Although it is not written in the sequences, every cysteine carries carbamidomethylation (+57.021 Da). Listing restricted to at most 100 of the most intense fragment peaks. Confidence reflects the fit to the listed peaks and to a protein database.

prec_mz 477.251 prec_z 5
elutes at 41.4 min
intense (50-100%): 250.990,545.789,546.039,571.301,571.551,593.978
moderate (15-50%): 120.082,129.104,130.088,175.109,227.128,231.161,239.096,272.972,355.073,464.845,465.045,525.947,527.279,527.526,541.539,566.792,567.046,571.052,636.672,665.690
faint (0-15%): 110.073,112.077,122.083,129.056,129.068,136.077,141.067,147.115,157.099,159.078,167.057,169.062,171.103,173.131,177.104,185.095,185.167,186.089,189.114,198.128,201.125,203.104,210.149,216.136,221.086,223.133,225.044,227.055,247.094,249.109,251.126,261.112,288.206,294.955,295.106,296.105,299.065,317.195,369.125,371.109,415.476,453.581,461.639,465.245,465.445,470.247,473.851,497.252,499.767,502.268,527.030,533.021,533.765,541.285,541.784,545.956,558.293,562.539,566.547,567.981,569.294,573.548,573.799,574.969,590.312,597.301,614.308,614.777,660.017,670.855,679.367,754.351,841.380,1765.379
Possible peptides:
1. TTGQSKGFAFISFHRREDAAR - 0.90
Modifications: none
Formula: C104H160N34O31
Calculated mass: 2381.1989 Da
Taxon: Homo sapiens
Neutral mass: 2381.219 Da
Stretches of unproven order: G3-Q4, I11-D18, A19-R21
Marked peaks:
Imm-H: 110.073
Imm-F: 120.082
a2: 175.109
b2-18: 185.095
b2: 203.104
y3: 317.195
y8-17^2: 497.252
y12^3: 502.268
y13^3: 525.947
y14^3: 574.969
y15^3: 593.978
y10-17^2: 614.308
y16^3: 636.672
y17^3: 665.690
y11-17^2: 670.855
y11^2: 679.367

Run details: The sample was sourced from Homo sapiens. The sample was digested using trypsin. Fragmentation was done with HCD.